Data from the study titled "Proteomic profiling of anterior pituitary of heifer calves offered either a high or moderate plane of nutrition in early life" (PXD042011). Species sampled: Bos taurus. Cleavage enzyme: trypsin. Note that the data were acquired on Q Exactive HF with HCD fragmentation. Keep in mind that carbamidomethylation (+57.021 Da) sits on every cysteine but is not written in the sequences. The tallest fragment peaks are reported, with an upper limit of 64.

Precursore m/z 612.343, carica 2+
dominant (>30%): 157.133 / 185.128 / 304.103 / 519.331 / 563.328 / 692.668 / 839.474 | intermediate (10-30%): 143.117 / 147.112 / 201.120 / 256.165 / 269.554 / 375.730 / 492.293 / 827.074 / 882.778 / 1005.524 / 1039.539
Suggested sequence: ALAEYLAVFAR (very high)
PTMs: none
Formula: C58H90N14O15
Calculated monoisotopic mass: 1222.6710 Da
Explained intensity: 39%
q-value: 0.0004
Species: Bos taurus
Precursor neutral mass: 1222.671 Da
Peaks accounted for:
492.293 → y(4)
563.328 → y(5)
839.474 → y(7)
185.128 → b(2)
256.165 → b(3)
157.133 → a(2)